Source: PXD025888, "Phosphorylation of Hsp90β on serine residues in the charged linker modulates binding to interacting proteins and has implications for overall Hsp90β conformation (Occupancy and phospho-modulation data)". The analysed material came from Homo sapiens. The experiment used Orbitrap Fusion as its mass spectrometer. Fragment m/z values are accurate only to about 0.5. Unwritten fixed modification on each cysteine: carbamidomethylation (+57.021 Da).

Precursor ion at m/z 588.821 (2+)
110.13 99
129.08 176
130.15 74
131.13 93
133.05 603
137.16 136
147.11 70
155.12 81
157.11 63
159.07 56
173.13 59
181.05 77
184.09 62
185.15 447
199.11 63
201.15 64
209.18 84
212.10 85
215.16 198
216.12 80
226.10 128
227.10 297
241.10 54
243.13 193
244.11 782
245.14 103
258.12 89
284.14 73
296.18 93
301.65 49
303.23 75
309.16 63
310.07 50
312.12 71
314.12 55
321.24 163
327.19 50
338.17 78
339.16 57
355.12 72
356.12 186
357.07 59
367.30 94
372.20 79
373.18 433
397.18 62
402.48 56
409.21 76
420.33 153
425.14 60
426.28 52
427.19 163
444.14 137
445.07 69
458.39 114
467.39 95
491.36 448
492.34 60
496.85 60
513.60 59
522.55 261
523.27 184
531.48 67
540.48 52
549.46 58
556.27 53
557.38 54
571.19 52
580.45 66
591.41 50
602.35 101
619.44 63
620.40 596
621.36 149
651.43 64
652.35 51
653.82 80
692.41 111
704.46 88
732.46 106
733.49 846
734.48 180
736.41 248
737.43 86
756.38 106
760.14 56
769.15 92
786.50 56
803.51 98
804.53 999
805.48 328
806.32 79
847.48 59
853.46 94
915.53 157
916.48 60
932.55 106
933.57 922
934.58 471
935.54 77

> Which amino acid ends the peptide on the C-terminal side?
Arginine, i.e. R.

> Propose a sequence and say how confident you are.
DQEALEAVK[Label:13C(6)15N(2)]R[Label:13C(6)15N(4)]
Probability correct: 99%

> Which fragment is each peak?
185.15: y1
226.10: b2-H2O
227.10: b2-NH3
244.11: b2
303.23: y2-H2O
321.24: y2
355.12: b3-H2O
356.12: b3-NH3
357.07: b3-NH3 iso1
367.30: y6++
373.18: b3
420.33: y3
427.19: b4-NH3
444.14: b4
467.39: y8++
491.36: y4
492.34: y4 iso1
557.38: b5
602.35: y5-H2O
620.40: y5
621.36: y5 iso1
733.49: y6
734.48: y6 iso1
786.50: y7-H2O
804.53: y7
805.48: y7 iso1
915.53: y8-H2O
933.57: y8
934.58: y8 iso1

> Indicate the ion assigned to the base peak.
m/z 804.53 = y7; the last 7 residues (ALEAVKR), charge 1+.